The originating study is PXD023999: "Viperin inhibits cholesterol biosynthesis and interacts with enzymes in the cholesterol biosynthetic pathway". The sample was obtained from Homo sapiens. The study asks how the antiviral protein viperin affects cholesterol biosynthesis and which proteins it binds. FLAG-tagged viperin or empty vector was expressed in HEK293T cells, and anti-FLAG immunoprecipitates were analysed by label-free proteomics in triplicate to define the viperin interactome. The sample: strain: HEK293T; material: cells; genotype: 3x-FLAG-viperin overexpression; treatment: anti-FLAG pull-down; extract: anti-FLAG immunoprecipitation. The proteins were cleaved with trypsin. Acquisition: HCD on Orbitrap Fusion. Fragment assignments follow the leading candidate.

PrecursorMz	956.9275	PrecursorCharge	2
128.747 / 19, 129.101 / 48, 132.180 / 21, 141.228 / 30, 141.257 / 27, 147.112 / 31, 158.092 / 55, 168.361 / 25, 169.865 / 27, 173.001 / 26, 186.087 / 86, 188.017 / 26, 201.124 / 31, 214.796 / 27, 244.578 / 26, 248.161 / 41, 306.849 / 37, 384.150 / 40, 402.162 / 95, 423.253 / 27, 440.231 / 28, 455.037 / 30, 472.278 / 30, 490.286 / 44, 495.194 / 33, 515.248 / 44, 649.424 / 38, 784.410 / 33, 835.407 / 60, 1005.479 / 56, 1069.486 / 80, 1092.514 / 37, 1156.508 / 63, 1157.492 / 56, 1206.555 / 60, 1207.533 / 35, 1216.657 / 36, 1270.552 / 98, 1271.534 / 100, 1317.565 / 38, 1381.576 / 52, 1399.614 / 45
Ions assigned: 147.11 = y1; 248.16 = y2; 490.29 = y4; 835.41 = y7; 1069.49 = y9; 1156.51 = y10; 1270.55 = y11; 186.09 = b2; 402.16 = b4; 515.25 = b5; 129.10 = y1-H2O; 472.28 = y4-H2O; 1005.48 = y9-CH4SO; 1092.51 = y10-CH4SO; 1206.56 = y11-CH4SO; 1381.58 = y12-NH3; 384.15 = b4-H2O; 158.09 = a2
Suggested sequence: NATDLQNSSM(ox)SEEELTK
Confidence in the match: almost certain, 99%
Chemical formula: C75H125N21O35S; Monoisotopic mass: 1911.8368 Da; Share of listed intensity explained: 55%; Protein: Peroxisomal biogenesis factor 19 (PEX19, P40855); Species: Homo sapiens